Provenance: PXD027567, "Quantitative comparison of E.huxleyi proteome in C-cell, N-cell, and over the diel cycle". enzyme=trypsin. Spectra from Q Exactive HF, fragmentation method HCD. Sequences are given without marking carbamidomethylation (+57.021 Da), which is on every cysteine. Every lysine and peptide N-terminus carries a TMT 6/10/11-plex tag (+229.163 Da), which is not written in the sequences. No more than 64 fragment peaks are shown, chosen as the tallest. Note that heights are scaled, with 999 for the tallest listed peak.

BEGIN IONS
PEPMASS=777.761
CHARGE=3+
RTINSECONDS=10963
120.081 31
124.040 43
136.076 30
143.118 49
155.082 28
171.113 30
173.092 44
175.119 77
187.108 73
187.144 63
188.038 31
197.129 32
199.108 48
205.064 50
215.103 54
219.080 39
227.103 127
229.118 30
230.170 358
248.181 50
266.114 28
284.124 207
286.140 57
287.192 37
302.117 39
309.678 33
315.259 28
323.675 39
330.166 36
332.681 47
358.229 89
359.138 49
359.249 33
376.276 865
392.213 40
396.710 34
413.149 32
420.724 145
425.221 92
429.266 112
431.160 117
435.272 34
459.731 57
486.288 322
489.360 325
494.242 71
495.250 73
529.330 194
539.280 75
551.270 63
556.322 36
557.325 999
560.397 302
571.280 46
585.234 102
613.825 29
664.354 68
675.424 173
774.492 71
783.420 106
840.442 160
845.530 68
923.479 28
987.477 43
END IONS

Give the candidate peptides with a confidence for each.
GAAGAPEGM[+15.9949]ATIDVAVDALK - near certain

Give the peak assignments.
b5+ 557.325, y1+ 376.276, whole tag 230.170, y2+ 489.360, b4+ 486.288, y3+ 560.397, int(PEG) 284.124, a5+ 529.330, y4+ 675.424, b8+ 840.442, int(PE) 227.103, int(PEGM[+15.9949]) 431.160, b3+ 429.266, b7+ 783.420, b2+ 358.229, int(DV-CO) 187.108, y5+ 774.492, y6+ 845.530, int(DVA) 286.140, int(DV) 215.103, int(GM[+15.9949]) 205.064, int(VA-CO) 143.118, int(PE-CO) 199.108, int(AT) 173.092, b9+ 987.477, int(M[+15.9949]A) 219.080, b1+ 287.192, int(TID) 330.166, y1-NH3+ 359.249, int(ID) 229.118, int(VA) 171.113, b9-CH4SO+ 923.479, int(AT-H2O) 155.082, int(PEG-H2O) 266.114